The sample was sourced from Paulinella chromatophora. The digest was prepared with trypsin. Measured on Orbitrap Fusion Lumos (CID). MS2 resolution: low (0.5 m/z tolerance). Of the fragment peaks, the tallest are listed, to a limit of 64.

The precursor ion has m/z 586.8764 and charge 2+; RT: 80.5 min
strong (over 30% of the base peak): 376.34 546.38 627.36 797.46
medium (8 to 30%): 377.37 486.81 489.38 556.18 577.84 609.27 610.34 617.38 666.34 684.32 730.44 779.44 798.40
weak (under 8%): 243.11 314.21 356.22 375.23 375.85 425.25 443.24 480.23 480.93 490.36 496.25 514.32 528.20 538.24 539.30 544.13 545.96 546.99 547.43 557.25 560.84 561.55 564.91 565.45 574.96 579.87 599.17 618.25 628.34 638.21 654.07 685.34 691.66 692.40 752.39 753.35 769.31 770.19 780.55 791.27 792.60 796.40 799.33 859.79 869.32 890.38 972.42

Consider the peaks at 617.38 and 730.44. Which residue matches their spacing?
The gap equals 113.06 and corresponds to leucine or isoleucine (L/I), which has a residue mass of 113.08.

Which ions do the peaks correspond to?
- 376.34: y1 +K[+229.1629]
- 489.38: y2 +I
- 546.38: y3 +G
- 617.38: y4 +A
- 730.44: y5 +L
- 486.81: y7 2+ +LE
- 443.24: b4
- 556.18: b5 +L
- 627.36: b6 +A
- 684.32: b7 +G
- 797.46: b8 +I
- 538.24: b5-H2O
- 539.30: b5-NH3
- 609.27: b6-H2O
- 666.34: b7-H2O
- 779.44: b8-H2O
- 577.84: p-H2O 2+
- 377.37: y1 isotope
- 490.36: y2 isotope
- 557.25: b5 isotope
- 618.25: y4 isotope
- 628.34: b6 isotope
- 685.34: b7 isotope
- 780.55: b8-H2O isotope
- 798.40: b8 isotope

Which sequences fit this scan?
  TVLELAGIK[+229.1629]: 99%